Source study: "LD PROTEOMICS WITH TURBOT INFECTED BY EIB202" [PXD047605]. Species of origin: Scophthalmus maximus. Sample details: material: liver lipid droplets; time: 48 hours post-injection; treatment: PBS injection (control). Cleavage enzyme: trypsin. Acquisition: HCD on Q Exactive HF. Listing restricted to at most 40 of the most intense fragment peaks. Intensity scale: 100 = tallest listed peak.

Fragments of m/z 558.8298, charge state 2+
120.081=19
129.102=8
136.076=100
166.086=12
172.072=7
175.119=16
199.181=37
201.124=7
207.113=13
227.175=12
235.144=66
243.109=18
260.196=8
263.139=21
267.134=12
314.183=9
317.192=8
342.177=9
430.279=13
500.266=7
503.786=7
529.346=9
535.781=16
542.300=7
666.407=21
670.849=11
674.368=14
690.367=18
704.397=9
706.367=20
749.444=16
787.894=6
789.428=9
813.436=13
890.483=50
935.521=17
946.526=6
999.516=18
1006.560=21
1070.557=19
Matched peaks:
- 260.196: y2 +IK
- 690.367: y6
- 789.428: y7 +V
- 890.483: y8 +T
- 227.175: b2 +II
- 129.102: y1-H2O
- 199.181: a2
Proposed peptides:
1) IITVSVEDIK (prob. 90%)
Modifications: none
Elemental formula: C50H89N11O17
Cleavages seen: 4 of 9
Precursor neutral mass: 1115.645 Da
Likely co-fragmented peptide: VYAGNVAWM[+15.9949]HVLAAR (3+), giving y1 175.119, b2 263.139, y3 317.192, y4 430.279, y5 529.346, y6 666.407, y7 813.436, y8 999.516, y9 1070.557